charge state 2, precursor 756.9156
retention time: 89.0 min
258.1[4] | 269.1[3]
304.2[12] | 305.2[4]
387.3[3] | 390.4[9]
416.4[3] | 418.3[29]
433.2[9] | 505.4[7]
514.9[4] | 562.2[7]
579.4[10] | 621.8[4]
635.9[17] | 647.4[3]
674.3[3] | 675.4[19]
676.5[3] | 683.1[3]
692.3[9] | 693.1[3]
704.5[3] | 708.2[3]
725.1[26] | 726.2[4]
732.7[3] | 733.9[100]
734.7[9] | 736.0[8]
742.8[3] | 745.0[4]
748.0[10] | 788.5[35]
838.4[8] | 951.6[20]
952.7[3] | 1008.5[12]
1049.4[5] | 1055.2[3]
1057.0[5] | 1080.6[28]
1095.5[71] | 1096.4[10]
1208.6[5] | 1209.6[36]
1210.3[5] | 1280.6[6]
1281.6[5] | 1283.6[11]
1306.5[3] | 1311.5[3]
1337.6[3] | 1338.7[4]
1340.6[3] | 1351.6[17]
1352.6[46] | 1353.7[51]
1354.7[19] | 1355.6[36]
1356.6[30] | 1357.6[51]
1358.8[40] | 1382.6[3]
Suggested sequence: [+304.2071]-ISGLYEEIER [fairly confident]
Modifications: a TMTpro tag on the N-terminus; Precursor mass error: +0.7 ppm; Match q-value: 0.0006; Protein: Phospholipid-transporting ATPase (Atp8b4, A2ANX3); Protein's organism: Mus musculus; Order taken from the database: Y5-I8
Annotation: y2 (304.2) | a1 (390.4) | b1 (418.3) | b2 (505.4) | b3 (562.2) | a4 (647.4) | b4 (675.4) | b4 M+1 (676.5) | parent-H2O++ (748.0) | y7 (951.6) | y7 M+1 (952.7) | y8 (1008.5) | y9 (1095.5) | y9 M+1 (1096.4) | b8 (1209.6) | b9 (1338.7)

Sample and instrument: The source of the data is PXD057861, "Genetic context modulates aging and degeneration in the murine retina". organism=Mus musculus. Proteomics part of a multi-omics study of retinal aging across nine genetically diverse mouse strains (C57BL/6J, 129S1/SvImJ, NZO/HlLtJ, WSB/EiJ, CAST/EiJ, PWK/PhJ, NOD/ShiLtJ, A/J, BALB/cJ) at 4, 12 and 18+ months in both sexes. Retinal samples were randomized into TMTpro 16-plex multiplexes with a pooled carrier channel, so each run mixes strains and ages. Half retinas extracted in methanol:acetonitrile:water, protein pellets resolubilized, reduced, alkylated, trypsin digested, C18 cleaned, TMTpro 16-plex labelled with pooled carrier; nanoLC 180 min on Orbitrap Eclipse with FAIMS, SPS MS3 real-time search, positive mode. Recorded for this sample: material: retina; mixed conditions: nine mouse strains at 4, 12 and 18 months, both sexes, plus pooled carrier channel. Proteolytic enzyme: trypsin. Mass spectrometer Orbitrap Eclipse, fragmentation CID. The fragment scans are low resolution (about ±0.5 m/z).